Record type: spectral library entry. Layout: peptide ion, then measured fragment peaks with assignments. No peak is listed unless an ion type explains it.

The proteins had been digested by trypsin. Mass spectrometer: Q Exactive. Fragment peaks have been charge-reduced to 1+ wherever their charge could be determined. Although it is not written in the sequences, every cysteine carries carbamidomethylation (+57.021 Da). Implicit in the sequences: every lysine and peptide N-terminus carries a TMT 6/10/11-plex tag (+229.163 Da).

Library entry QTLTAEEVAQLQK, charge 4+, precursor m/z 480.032
173.0922: 16% <int TA>,
200.1031: 10% <int AQ>,
201.0871: 20% <int AE>,
230.1704: 100% <intact tag>,
259.0926: 14% <int EE>,
330.1297: 11% <int AEE>,
358.2289: 37% <b1>,
376.2759: 98% <y1>,
431.2818: 12% <a2>,
441.2658: 14% <b2-H2O>,
459.2765: 87% <b2>,
487.3082: 30% <y2-NH3>,
504.3347: 62% <y2>,
572.3608: 30% <b3>,
617.4187: 36% <y3>,
655.3986: 22% <b4-H2O>,
673.4080: 29% <b4>,
726.4346: 15% <b5-H2O>,
728.4483: 10% <y4-NH3>,
816.5139: 11% <y5>,
855.4785: 13% <b6-H2O>,
873.4885: 14% <b6>,
984.5195: 21% <b7-H2O>,
1002.5317: 21% <b7>
Confidence: very strong

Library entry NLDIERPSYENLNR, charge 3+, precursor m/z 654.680
136.0759: 24% <Imm-Y>,
158.0926: 11% <y1-NH3>,
175.1191: 47% <y1>,
230.1703: 100% <intact tag>,
272.1355: 6% <y2-NH3>,
344.2130: 14% <b1>,
457.2980: 11% <b2>,
572.3245: 57% <b3>,
685.4088: 9% <b4>,
780.8967: 9% <b11++>,
814.4505: 7% <b5>,
895.4241: 7% <y7>,
992.4800: 22% <y8>,
1390.7081: 18% <y11>,
1962.0215: 17% <prec>
Confidence: very strong

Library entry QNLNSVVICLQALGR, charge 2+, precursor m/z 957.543
158.0927: 8% <y1-NH3>,
175.1190: 35% <y1>,
230.1702: 100% <intact tag>,
274.1218: 7% <int IC>,
330.2335: 18% <a1>,
358.2286: 35% <b1>,
416.2616: 6% <y4>,
444.2769: 7% <a2>,
472.2718: 33% <b2>,
557.3615: 14% <a3>,
585.3558: 13% <b3>,
699.3986: 18% <b4>,
786.4298: 16% <b5>,
817.4339: 9% <y7>,
885.4988: 18% <b6>,
930.5198: 12% <y8>,
984.5662: 34% <b7>,
1029.5862: 13% <y9>,
1097.6512: 13% <b8>,
1128.6556: 6% <y10>,
1215.6890: 15% <y11>,
1329.7279: 16% <y12>,
1442.8065: 7% <y13>,
1556.8635: 7% <y14>,
1914.0732: 60% <prec>
Confidence: very strong

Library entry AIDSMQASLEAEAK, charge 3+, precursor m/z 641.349
173.1286: 13% <int SL-CO>,
201.1235: 9% <int SL>,
230.1703: 100% <intact tag>,
301.2079: 9% <b1>,
376.2758: 82% <y1>,
414.2921: 9% <b2>,
447.3131: 55% <y2>,
529.3185: 88% <b3>,
541.2846: 12% <y13+++>,
576.3514: 26% <y3>,
598.3401: 16% <b4-H2O>,
616.3506: 80% <b4>,
647.3930: 42% <y4>,
688.3530: 12% <y11-H2O++>,
729.3799: 13% <b5-H2O>,
747.3912: 60% <b5>,
776.4363: 26% <y5>,
875.4502: 37% <b6>,
946.4861: 18% <b7>,
1015.5082: 31% <b8-H2O>,
1033.5189: 12% <b8>
Confidence: very strong

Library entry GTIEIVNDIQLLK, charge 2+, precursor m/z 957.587
230.0772: 4% <int ND>,
230.1702: 100% <intact tag>,
242.1501: 5% <int IQ>,
243.1340: 5% <int IE>,
287.1916: 10% <b1>,
329.1454: 5% <int VND>,
360.2438: 10% <a2>,
376.2756: 66% <y1>,
388.2390: 28% <b2>,
473.3284: 15% <a3>,
489.3597: 30% <y2>,
501.3235: 20% <b3>,
602.3710: 10% <a4>,
602.4435: 22% <y3>,
630.3659: 85% <b4>,
713.4752: 6% <y4-NH3>,
715.4566: 10% <a5>,
730.5022: 12% <y4>,
743.4503: 43% <b5>,
842.5185: 16% <b6>,
843.5858: 14% <y5>,
1071.5879: 37% <b8>,
1072.6537: 7% <y7>,
1171.7235: 6% <y8>,
1184.6731: 4% <b9>,
1312.7271: 9% <b10>,
1914.1635: 37% <prec>
Confidence: very strong